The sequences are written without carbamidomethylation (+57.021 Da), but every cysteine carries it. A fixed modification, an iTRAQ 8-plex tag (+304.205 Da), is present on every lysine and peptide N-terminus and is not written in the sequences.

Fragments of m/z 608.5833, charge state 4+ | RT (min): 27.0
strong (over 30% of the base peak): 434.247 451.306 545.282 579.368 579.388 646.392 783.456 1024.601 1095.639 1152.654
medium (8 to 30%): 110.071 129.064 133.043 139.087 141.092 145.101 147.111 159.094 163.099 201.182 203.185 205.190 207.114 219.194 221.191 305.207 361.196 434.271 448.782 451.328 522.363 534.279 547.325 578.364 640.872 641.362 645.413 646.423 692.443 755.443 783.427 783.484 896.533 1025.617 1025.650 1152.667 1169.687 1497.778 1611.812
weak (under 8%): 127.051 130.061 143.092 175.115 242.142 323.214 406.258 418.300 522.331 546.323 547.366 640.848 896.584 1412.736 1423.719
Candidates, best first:
- EIVHLQAGQCGNQIGAK (prob. 50%)
- EIVHIQAGQCGNQIGAK (prob. 50%)
Marked peaks (first sequence): y2 (522.36), y3 (579.37), y4 (692.44), b1 (434.25), b2 (547.33), b3 (646.39), b4 (783.46), b5 (896.53), b5²⁺ (448.78), b6 (1024.60), b7 (1095.64), b8 (1152.67), b9²⁺ (640.87), b11 (1497.78), b12 (1611.81), b10-NH3 (1423.72), a1 (406.26), Imm-H (110.07), Imm-C(cam) (133.04)

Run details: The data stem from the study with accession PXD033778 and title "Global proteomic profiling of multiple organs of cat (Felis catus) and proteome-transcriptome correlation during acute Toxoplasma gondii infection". Source organism: Felis catus. Experimental condition: time: 7 days post-infection. For digestion, trypsin was used. Instrument = TripleTOF 5600.